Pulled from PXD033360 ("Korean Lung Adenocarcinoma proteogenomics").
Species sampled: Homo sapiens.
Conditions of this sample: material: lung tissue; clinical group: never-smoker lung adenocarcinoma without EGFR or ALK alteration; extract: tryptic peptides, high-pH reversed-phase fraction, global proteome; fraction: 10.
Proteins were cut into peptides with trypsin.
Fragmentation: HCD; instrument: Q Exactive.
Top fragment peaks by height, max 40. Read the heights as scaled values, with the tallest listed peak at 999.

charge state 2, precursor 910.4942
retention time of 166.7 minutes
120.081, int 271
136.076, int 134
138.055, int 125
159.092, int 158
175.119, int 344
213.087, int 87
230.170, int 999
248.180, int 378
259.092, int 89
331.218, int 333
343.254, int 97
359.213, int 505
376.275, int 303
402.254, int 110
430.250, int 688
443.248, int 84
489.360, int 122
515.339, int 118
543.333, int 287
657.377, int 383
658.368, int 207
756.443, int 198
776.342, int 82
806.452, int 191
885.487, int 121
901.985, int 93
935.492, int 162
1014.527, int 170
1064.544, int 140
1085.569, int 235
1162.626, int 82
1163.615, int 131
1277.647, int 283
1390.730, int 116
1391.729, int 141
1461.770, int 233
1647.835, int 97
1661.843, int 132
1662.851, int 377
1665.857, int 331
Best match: [TMT6plex]-EAINVEQ[Deamidated]AFQTIAR (prob. 99%)
Calculated mass: 1818.9679 Da
Explained intensity: 67%
Backbone bonds with an ion: 9 of 13
Protein match: Ras-related protein Rab-7a (RAB7A, P51149)
Residues: 158-171
Species: Homo sapiens
Precursor neutral mass: 1818.974 Da
Order not fixed by the main ion series: F9-A13
Ion assignments:
120.081, int 271 "immonium F"
136.076, int 134 "unknown"
138.055, int 125 "unknown"
159.092, int 158 "unknown"
175.119, int 344 "y1"
213.087, int 87 "unknown"
230.170, int 999 "whole tag"
248.180, int 378 "unknown"
259.092, int 89 "int EQ[Deamidated]"
331.218, int 333 "a1"
343.254, int 97 "unknown"
359.213, int 505 "b1"
376.275, int 303 "unknown"
402.254, int 110 "a2"
430.250, int 688 "b2"
443.248, int 84 "unknown"
489.360, int 122 "unknown"
515.339, int 118 "a3"
543.333, int 287 "b3"
657.377, int 383 "b4"
658.368, int 207 "unknown"
756.443, int 198 "b5"
776.342, int 82 "unknown"
806.452, int 191 "y7"
885.487, int 121 "b6"
901.985, int 93 "p-NH3²⁺"
935.492, int 162 "y8"
1014.527, int 170 "b7"
1064.544, int 140 "y9"
1085.569, int 235 "b8"
1162.626, int 82 "unknown"
1163.615, int 131 "y10"
1277.647, int 283 "y11"
1390.730, int 116 "y12"
1391.729, int 141 "y12 13C"
1461.770, int 233 "unknown"
1647.835, int 97 "unknown"
1661.843, int 132 "unknown"
1662.851, int 377 "unknown"
1665.857, int 331 "unknown"